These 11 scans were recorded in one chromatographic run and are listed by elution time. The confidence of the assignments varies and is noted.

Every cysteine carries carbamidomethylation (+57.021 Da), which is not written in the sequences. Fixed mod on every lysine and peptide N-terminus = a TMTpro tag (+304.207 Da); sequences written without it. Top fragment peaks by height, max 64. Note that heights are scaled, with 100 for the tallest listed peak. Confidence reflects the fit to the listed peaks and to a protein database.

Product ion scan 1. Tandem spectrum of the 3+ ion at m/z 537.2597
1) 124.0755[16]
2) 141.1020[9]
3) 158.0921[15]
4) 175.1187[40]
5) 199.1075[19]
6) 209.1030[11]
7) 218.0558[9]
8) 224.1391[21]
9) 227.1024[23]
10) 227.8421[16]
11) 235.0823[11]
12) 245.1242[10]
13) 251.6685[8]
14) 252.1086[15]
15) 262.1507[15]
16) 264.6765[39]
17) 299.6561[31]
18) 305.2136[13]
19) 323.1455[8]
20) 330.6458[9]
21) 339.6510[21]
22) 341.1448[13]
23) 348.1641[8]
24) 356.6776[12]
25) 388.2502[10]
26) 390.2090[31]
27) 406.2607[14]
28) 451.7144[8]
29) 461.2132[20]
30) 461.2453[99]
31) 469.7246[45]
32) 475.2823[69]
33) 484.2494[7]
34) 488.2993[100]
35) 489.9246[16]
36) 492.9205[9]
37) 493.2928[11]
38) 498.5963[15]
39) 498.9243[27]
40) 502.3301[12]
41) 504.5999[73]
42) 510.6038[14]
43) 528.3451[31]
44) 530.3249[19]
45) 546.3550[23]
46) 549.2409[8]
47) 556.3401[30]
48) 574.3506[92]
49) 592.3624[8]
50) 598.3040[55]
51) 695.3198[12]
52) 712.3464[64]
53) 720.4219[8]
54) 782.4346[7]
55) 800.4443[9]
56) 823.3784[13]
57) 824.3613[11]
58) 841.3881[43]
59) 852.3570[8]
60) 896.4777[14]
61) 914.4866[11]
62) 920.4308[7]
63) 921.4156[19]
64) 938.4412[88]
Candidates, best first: {"TS(ph)VPENHAQSR": 0.95}
Mods: phosphorylation on S2
Annotated peaks:
175.1187  y1
262.1507  y2
390.2090  y3
461.2453  y4
598.3040  y5
299.6561  y5(2+)
712.3464  y6
356.6776  y6(2+)
841.3881  y7
938.4412  y8
469.7246  y8(2+)
406.2607  b1
158.0921  y1-17
245.1242  y2-17
695.3198  y6-17
348.1641  y6-17(2+)
823.3784  y7-18
824.3613  y7-17
920.4308  y8-18
921.4156  y8-17
461.2132  y8-17(2+)
475.2823  b2-98
574.3506  b3-98
800.4443  b5-98
914.4866  b6-98
504.5999  precursor-98(3+)
199.1075  int PE-28
209.1030  int HA
227.1024  int PE
252.1086  int NH
323.1455  int NHA
341.1448  int PEN
549.2409  int PENHA
305.2136  whole tag

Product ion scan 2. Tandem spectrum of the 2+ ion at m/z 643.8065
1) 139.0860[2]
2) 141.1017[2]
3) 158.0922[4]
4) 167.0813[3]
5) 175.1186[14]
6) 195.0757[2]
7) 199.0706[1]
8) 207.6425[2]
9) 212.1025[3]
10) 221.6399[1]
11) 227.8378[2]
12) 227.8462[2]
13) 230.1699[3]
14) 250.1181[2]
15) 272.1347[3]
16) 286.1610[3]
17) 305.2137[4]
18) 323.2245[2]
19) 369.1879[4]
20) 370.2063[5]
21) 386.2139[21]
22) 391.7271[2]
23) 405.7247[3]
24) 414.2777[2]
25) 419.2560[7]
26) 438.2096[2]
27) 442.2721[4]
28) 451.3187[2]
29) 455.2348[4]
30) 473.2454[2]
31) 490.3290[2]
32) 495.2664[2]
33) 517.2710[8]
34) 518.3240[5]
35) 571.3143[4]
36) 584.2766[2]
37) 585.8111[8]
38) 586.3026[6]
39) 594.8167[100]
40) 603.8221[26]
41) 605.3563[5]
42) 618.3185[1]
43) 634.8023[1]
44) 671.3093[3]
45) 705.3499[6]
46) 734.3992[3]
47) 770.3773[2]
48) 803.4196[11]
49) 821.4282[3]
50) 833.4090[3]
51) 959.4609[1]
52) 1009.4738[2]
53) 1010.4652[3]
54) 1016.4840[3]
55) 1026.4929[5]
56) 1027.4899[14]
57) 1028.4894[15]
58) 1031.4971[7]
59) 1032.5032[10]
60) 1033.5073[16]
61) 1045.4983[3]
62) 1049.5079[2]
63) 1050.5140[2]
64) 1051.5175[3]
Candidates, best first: {"NVSES(ph)PNR": 0.99}
Mods: phosphorylation on S5
Annotated peaks:
175.1186  y1
386.2139  y3
419.2560  b1
518.3240  b2
605.3563  b3
734.3992  b4
158.0922  y1-17
272.1347  y2-17
369.1879  y3-17
455.2348  y4-98
584.2766  y5-98
671.3093  y6-98
770.3773  y7-98
803.4196  b5-98
490.3290  a2
594.8167  precursor-98(2+)
634.8023  precursor-18(2+)
212.1025  int PN
305.2137  whole tag

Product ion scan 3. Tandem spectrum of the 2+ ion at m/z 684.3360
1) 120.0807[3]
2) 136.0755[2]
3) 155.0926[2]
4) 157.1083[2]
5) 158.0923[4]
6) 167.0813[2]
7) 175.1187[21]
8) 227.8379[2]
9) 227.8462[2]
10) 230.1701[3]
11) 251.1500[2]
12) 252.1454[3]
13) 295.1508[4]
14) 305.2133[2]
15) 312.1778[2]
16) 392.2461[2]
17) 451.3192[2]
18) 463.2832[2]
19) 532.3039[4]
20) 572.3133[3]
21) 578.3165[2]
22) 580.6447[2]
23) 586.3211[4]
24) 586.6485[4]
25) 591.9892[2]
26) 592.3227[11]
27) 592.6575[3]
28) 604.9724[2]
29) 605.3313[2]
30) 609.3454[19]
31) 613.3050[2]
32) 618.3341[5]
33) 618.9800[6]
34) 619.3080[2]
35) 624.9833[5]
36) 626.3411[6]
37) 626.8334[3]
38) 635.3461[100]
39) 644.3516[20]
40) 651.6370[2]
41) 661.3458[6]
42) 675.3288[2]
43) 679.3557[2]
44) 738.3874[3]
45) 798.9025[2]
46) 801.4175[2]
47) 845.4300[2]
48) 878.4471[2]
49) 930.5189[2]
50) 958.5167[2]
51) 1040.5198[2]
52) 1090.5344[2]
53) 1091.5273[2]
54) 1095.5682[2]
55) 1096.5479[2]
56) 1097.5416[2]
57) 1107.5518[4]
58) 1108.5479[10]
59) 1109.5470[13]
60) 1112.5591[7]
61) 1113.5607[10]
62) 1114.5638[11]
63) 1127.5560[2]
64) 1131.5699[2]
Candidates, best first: {"SAS(ph)EPSLHR": 0.99}
Mods: phosphorylation on S3
Annotated peaks:
175.1187  y1
312.1778  y2
609.3454  y5
738.3874  y6
392.2461  b1
463.2832  b2
157.1083  y1-18
158.0923  y1-17
295.1508  y2-17
592.3227  y5-17
878.4471  y8-98
532.3039  b3-98
661.3458  b4-98
845.4300  b6-98
958.5167  b7-98
1095.5682  b8-98
635.3461  precursor-98(2+)
675.3288  precursor-18(2+)
251.1500  int LH
305.2133  whole tag

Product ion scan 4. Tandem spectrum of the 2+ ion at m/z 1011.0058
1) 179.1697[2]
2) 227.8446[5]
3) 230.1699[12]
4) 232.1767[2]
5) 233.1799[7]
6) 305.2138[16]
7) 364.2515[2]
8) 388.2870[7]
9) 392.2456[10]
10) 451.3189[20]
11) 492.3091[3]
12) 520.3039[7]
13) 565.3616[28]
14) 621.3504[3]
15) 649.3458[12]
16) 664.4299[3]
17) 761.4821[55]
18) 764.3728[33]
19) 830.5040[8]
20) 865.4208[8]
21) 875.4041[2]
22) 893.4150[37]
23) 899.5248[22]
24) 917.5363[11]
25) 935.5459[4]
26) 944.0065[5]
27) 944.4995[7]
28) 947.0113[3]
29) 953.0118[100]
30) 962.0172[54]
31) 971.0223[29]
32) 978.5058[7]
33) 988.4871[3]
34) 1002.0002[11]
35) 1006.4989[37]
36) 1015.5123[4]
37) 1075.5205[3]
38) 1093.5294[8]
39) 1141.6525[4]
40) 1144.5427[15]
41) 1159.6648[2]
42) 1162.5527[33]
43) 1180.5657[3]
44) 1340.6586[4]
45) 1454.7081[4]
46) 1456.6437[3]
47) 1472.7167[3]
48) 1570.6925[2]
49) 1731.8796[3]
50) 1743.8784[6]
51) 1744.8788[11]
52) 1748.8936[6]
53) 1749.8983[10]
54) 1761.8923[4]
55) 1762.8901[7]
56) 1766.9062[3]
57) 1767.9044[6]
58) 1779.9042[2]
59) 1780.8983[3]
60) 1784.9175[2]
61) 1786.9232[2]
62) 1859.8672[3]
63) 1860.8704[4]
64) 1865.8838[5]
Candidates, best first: {"SQEDEISS(ph)PVNK": 0.99}
Mods: phosphorylation on S8
Annotated peaks:
451.3189  y1
565.3616  y2
664.4299  y3
761.4821  y4
1015.5123  y6
392.2456  b1
520.3039  b2
649.3458  b3
764.3728  b4
893.4150  b5
1006.4989  b6
1093.5294  b7
1456.6437  b10
1570.6925  b11
830.5040  y5-98
917.5363  y6-98
1159.6648  y8-98
875.4041  b5-18
988.4871  b6-18
1075.5205  b7-18
1162.5527  b8-98
1472.7167  b11-98
364.2515  a1
492.3091  a2
621.3504  a3
865.4208  a5
978.5058  a6
962.0172  precursor-98(2+)
1002.0002  precursor-18(2+)
305.2138  whole tag

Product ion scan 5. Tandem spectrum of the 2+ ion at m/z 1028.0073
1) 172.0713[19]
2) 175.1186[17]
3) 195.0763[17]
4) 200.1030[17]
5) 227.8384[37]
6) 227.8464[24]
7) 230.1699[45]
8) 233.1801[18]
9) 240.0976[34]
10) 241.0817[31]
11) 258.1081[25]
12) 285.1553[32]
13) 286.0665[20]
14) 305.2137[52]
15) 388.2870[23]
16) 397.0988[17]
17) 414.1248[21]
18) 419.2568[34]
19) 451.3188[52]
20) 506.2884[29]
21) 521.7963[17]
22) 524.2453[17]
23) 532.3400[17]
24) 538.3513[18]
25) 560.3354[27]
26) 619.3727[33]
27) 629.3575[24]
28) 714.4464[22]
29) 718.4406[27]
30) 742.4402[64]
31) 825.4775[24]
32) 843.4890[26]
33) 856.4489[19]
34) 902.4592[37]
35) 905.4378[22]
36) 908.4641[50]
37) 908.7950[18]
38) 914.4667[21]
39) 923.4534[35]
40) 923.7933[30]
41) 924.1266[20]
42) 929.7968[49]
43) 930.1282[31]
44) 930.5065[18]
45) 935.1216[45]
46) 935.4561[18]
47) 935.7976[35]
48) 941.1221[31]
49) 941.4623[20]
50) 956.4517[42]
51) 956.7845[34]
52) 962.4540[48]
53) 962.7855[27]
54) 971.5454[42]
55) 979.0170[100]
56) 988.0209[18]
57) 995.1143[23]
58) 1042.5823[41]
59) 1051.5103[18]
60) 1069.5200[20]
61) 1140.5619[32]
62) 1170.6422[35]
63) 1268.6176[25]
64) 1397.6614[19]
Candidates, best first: {"VQQAES(ph)LEAESNLPR": 0.55, "other": 0.45}
Annotated peaks:
175.1186  y1
532.3400  b2
1140.5619  b7
1042.5823  b7-98
979.0170  precursor-98(2+)
305.2137  whole tag

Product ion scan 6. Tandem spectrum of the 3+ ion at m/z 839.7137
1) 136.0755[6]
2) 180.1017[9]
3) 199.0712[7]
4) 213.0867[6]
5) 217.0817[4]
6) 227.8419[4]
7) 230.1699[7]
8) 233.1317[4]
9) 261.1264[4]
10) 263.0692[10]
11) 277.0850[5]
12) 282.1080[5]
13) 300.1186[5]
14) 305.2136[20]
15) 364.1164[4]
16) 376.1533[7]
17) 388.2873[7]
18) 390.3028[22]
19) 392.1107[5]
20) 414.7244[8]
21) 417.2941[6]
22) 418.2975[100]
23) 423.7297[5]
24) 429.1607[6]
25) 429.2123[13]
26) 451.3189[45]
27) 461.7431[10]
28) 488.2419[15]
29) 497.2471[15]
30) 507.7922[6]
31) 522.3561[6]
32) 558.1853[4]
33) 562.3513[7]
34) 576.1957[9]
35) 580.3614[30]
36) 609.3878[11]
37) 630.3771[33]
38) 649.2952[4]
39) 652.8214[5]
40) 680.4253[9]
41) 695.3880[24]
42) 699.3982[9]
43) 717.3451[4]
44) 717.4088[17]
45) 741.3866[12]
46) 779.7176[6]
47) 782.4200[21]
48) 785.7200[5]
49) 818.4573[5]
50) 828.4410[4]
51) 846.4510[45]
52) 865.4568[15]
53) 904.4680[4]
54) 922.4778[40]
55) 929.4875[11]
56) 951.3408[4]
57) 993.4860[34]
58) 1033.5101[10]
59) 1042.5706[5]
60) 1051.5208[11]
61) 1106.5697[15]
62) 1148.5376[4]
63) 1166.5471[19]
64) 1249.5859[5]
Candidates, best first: {"IPDSEM(ox)LM(ox)DEGT(ph)SDEK": 0.95}
Mods: oxidation on M6, oxidation on M8 and phosphorylation on T12
Annotated peaks:
451.3189  y1
580.3614  y2
695.3880  y3
782.4200  y4
418.2975  b1
630.3771  b3
717.4088  b4
846.4510  b5
993.4860  b6
1106.5697  b7
562.3513  y2-18
865.4568  y5-98
922.4778  y6-98
461.7431  y6-98(2+)
1051.5208  y7-98
1166.5471  y8-98
699.3982  b4-18
828.4410  b5-18
929.4875  b6-64
1042.5706  b7-64
390.3028  a1
818.4573  a5
199.0712  int SE-18
213.0867  int PD
217.0817  int SE
233.1317  int M(ox)L-28
261.1264  int M(ox)L
263.0692  int M(ox)D
277.0850  int EM(ox)
282.1080  int PDS-18
300.1186  int PDS
364.1164  int SEM(ox)
376.1533  int LM(ox)D
392.1107  int M(ox)DE
429.1607  int PDSE
576.1957  int PDSEM(ox)
305.2136  whole tag

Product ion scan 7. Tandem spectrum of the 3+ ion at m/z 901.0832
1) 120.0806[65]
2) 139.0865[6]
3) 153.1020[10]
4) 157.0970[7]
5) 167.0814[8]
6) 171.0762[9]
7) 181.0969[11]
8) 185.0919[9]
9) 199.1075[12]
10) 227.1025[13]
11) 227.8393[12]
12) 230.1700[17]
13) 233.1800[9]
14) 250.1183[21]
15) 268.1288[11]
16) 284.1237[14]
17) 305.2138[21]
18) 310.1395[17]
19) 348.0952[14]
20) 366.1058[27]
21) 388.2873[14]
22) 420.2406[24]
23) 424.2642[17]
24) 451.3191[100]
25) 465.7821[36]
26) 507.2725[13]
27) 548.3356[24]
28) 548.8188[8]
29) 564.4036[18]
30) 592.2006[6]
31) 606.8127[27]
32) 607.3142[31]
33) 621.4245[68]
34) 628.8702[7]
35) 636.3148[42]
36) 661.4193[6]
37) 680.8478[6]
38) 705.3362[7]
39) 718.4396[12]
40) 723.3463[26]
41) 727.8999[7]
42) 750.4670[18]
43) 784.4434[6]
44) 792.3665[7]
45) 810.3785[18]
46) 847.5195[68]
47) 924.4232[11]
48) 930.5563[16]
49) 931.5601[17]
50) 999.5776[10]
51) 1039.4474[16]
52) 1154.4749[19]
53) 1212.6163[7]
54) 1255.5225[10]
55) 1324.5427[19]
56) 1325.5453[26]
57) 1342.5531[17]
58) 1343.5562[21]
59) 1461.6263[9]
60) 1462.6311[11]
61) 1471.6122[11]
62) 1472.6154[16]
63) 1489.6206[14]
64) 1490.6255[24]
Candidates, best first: {"DSESSNDDTSFPST(ph)PEGIK": 0.95}
Mods: phosphorylation on T14
Annotated peaks:
451.3191  y1
564.4036  y2
621.4245  y3
750.4670  y4
847.5195  y5
424.2642  y5(2+)
1212.6163  y8
606.8127  y8(2+)
420.2406  b1
507.2725  b2
636.3148  b3
723.3463  b4
810.3785  b5
924.4232  b6
1039.4474  b7
1154.4749  b8
1255.5225  b9
1342.5531  b10
1489.6206  b11
930.5563  y6-98
465.7821  y6-98(2+)
705.3362  b4-18
792.3665  b5-18
1324.5427  b10-18
1471.6122  b11-18
1461.6263  a11
157.0970  int PS-28
167.0814  int PS-18
185.0919  int PS
199.1075  int PE-28
227.1025  int PE
284.1237  int PEG
348.0952  int PST(ph)-18
366.1058  int PST(ph)
592.2006  int PST(ph)PE
120.0806  imm(F)
305.2138  whole tag
607.3142  y8(2+) 13C
931.5601  y6-98 13C
1325.5453  b10-18 13C
1343.5562  b10 13C
1462.6311  a11 13C
1472.6154  b11-18 13C
1490.6255  b11 13C

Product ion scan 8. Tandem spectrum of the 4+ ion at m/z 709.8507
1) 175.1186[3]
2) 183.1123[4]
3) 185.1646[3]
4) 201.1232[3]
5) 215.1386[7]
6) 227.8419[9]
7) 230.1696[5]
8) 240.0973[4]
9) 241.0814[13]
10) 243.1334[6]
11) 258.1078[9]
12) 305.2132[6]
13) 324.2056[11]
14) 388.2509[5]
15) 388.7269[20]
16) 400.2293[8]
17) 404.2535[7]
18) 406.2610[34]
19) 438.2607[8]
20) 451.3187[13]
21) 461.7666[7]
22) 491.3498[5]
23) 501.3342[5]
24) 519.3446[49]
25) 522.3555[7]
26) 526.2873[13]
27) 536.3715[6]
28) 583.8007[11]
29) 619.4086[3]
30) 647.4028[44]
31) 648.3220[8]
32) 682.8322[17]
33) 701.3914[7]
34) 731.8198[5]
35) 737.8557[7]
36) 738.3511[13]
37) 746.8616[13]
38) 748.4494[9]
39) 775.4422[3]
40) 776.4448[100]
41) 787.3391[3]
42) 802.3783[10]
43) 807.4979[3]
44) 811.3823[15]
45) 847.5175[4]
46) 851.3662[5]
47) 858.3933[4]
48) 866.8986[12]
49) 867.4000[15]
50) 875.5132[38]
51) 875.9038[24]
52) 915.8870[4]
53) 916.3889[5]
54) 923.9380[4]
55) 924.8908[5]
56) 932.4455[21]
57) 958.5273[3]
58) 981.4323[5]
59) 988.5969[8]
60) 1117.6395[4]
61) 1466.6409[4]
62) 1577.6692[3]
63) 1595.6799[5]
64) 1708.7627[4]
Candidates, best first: {"TIQEVLEEQS(ph)EDEDREAK": 0.99}
Mods: phosphorylation on S10
Annotated peaks:
451.3187  y1
522.3555  y2
807.4979  y4
404.2535  y4(2+)
461.7666  y5(2+)
526.2873  y6(2+)
583.8007  y7(2+)
648.3220  y8(2+)
731.8198  y9(2+)
924.8908  y12(2+)
981.4323  y13(2+)
406.2610  b1
519.3446  b2
647.4028  b3
776.4448  b4
875.5132  b5
988.5969  b6
1117.6395  b7
682.8322  y9-98(2+)
746.8616  y10-98(2+)
787.3391  y10-17(2+)
811.3823  y11-98(2+)
851.3662  y11-18(2+)
875.9038  y12-98(2+)
915.8870  y12-18(2+)
932.4455  y13-98(2+)
501.3342  b2-18
491.3498  a2
619.4086  a3
748.4494  a4
847.5175  a5
215.1386  int LE-28
240.0973  int QE-18
243.1334  int LE
258.1078  int QE
305.2132  whole tag
916.3889  y12-18(2+) 13C

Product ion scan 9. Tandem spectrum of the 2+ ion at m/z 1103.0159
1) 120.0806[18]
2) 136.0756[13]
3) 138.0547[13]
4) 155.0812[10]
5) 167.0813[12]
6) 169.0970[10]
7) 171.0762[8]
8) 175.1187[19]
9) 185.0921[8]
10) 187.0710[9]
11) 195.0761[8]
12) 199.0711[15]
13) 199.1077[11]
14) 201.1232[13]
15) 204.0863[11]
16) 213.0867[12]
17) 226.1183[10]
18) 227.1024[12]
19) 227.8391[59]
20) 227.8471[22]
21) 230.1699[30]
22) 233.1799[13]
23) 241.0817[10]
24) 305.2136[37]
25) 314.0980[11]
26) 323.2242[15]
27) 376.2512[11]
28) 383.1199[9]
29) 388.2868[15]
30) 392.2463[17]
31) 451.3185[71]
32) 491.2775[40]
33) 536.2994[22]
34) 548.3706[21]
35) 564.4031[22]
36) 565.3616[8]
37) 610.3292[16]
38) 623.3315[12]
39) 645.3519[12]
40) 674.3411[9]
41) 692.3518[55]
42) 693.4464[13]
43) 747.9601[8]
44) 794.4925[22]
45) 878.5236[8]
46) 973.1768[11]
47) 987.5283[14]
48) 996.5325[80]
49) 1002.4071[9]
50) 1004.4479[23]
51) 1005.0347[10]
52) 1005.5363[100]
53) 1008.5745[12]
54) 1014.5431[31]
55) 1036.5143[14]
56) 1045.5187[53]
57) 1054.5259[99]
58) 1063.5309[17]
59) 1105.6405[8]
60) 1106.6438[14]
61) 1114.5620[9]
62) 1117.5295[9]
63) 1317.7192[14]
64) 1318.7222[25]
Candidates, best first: {"SGSSS(ph)PDS(ph)EITELK": 0.95}
Mods: phosphorylation on S5 and phosphorylation on S8
Annotated peaks:
451.3185  y1
564.4031  y2
693.4464  y3
794.4925  y4
392.2463  b1
536.2994  b3
623.3315  b4
1002.4071  b7
1105.6405  y7-98
1317.7192  y9-98
692.3518  b5-98
305.2136  whole tag

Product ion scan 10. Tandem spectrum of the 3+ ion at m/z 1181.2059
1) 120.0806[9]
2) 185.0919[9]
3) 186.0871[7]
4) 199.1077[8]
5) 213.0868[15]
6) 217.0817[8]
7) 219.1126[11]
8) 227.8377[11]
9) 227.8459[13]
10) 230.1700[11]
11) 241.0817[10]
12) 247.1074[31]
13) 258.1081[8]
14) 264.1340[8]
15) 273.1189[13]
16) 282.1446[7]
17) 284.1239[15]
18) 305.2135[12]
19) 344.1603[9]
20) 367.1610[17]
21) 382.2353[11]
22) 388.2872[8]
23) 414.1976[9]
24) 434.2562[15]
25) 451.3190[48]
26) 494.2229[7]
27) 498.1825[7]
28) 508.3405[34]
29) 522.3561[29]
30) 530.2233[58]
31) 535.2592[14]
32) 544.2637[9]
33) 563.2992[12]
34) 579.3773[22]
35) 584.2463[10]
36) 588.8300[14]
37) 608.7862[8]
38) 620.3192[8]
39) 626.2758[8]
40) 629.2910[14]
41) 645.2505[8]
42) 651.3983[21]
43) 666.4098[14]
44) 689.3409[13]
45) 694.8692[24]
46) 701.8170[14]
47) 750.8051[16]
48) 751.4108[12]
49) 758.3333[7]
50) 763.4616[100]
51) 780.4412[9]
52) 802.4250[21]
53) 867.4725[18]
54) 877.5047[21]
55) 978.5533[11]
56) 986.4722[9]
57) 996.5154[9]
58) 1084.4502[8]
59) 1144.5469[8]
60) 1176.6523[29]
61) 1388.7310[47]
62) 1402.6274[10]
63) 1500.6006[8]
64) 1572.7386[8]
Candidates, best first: {"EEGS(ph)LS(ph)DTEADAVSGQLPDPTTNPSAGK": 0.65, "EEGS(ph)LSDT(ph)EADAVSGQLPDPTTNPSAGK": 0.25, "EEGSLS(ph)DT(ph)EADAVSGQLPDPTTNPSAGK": 0.05}
The peaks do not settle the modification site.
Annotated peaks for the leading candidate:
451.3190  y1
508.3405  y2
579.3773  y3
666.4098  y4
763.4616  y5
382.2353  y5(2+)
877.5047  y6
978.5533  y7
1176.6523  y9
588.8300  y9(2+)
1388.7310  y11
694.8692  y11(2+)
751.4108  y12(2+)
434.2562  b1
563.2992  b2
620.3192  b3
689.3409  b4-98
802.4250  b5-98
1084.4502  b7-98
1500.6006  b11-98
185.0919  int PS
186.0871  int GQ
199.1077  int PT
213.0868  int PD
217.0817  int DT
258.1081  int ADA
273.1189  int SGQ
414.1976  int PTTN
626.2758  int PDPTTN
305.2135  whole tag

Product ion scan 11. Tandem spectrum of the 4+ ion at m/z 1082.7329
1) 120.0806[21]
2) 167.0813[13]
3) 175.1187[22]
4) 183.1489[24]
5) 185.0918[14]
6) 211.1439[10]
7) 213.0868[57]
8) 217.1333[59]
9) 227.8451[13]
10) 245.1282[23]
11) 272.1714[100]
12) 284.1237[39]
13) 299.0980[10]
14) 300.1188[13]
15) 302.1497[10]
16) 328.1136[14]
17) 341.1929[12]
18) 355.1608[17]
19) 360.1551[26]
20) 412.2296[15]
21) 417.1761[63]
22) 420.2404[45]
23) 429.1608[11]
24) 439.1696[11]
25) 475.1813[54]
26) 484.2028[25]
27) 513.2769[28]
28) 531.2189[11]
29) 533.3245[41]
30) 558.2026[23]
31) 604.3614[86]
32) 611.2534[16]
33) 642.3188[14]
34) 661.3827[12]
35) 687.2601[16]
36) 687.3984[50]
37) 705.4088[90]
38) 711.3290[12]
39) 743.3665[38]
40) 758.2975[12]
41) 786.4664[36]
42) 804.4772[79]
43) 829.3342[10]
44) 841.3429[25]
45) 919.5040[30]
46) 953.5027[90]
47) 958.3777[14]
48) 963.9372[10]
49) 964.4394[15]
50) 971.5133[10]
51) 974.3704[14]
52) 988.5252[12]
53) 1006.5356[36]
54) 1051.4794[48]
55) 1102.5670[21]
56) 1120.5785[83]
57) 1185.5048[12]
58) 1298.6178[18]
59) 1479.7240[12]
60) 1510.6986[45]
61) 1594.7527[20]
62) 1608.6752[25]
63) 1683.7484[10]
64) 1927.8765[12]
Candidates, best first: {"DLATVNSNPFDDPDAAELNPFGDPDSEEPITETAS(ph)PR": 0.90}
Mods: phosphorylation on S35
Annotated peaks:
175.1187  y1
272.1714  y2
439.1696  y3
611.2534  y5
841.3429  y7
1051.4794  y9
1608.6752  y14
420.2404  b1
533.3245  b2
604.3614  b3
705.4088  b4
804.4772  b5
341.1929  y3-98
412.2296  y4-98
513.2769  y5-98
642.3188  y6-98
743.3665  y7-98
953.5027  y9-98
1298.6178  y12-98
1510.6986  y14-98
963.9372  y18-98(2+)
687.3984  b4-18
786.4664  b5-18
988.5252  b7-17
1102.5670  b8-17
183.1489  int PI-28
185.0918  int DP-28
211.1439  int PI
213.0868  int DP
217.1333  int PF-28
245.1282  int PF
284.1237  int PDA
300.1188  int PDS
302.1497  int PFG
328.1136  int DDP
355.1608  int PDAA
360.1551  int PFD
417.1761  int PFGD
429.1608  int PDSE
475.1813  int PFDD
484.2028  int PDAAE
558.2026  int PDSEE
687.2601  int PFDDPD
120.0806  imm(F)
964.4394  y18-98(2+) 13C

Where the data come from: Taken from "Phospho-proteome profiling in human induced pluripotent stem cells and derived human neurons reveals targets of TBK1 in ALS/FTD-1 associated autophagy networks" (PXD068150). The sample was sourced from Homo sapiens. Sample conditions: method: TMTpro 18-plex, Orbitrap HCD MS2. Proteins were cut into peptides with trypsin. Fragmentation = HCD.